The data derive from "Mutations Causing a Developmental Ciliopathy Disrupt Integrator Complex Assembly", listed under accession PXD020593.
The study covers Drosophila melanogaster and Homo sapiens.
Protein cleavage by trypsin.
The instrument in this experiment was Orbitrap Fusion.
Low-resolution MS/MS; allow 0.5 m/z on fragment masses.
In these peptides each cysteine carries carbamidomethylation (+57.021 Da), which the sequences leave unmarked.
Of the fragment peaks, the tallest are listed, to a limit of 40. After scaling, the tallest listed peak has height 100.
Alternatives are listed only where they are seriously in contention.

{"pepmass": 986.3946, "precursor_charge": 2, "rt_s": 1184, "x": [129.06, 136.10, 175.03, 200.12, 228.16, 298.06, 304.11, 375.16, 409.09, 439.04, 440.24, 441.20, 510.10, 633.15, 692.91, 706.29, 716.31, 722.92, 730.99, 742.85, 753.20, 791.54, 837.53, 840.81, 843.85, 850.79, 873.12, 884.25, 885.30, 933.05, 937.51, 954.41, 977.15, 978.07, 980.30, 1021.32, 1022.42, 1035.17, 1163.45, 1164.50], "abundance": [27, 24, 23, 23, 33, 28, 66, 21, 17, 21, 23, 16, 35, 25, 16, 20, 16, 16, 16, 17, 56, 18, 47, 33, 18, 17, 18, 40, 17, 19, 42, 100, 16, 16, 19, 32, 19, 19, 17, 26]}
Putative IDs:
  NIM(ox)LDCGMHMGYNDER (prob. 95%)
Modified residues: oxidation on M3
Chemical formula: C78H122N24O28S4
Theoretical neutral mass: 1970.7743 Da
Precursor mass error: +0.2 ppm
Backbone bonds with an ion: 8 of 15
From protein: Integrator complex subunit 11 (IntS11, Q9VAH9)
Residues the ladder does not order: N1-I2, D5-M8, G11-D14
Fragment ions:
175.03  y1
304.11  y2
753.20  y6
884.25  y7
1021.32  y8
742.85  y12^2+
228.16  b2
375.16  b3
200.12  a2
977.15  p-H2O^2+
136.10  immonium Y
885.30  y7 13C
1022.42  y8 13C